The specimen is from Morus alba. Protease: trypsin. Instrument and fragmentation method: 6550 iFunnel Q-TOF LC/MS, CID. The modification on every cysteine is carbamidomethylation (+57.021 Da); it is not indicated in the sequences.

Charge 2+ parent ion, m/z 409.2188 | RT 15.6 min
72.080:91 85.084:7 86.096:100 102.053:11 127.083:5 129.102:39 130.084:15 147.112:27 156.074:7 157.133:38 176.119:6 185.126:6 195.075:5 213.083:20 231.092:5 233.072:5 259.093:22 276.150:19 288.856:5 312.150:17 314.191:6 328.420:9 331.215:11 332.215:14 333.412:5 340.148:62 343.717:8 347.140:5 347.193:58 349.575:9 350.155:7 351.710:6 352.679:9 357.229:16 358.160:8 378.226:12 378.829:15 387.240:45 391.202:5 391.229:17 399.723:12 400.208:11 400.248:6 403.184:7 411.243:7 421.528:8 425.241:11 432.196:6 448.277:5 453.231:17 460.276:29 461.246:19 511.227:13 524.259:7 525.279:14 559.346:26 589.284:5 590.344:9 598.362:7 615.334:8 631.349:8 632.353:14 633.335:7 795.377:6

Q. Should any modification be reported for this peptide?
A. Nope.

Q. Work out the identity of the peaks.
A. y1 +K (147.11), y3 +AE (347.19), y4 +L (460.28), y5 +V (559.35), b2 +EE (259.09), b3 +V (358.16), y1-H2O (129.10), y1-NH3 (130.08), b3-H2O (340.15), b4-H2O (453.23), a1 (102.05), precursor-H2O++ (400.21), Imm-V (72.08), Imm-L/I (86.10)

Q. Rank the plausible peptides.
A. EEVLAEK
Est. probability: 98%

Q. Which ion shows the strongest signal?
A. The m/z 86.096 peak is Imm-L/I, meaning the immonium ion of leucine or isoleucine.

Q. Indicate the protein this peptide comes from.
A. GDSL esterase/lipase (L484_027679, W9RCN6, Morus notabilis), residues 232 to 238 (shared; other genes: 1).

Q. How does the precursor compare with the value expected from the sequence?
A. The theoretical m/z is 409.2187, which gives an error of +0.2 ppm.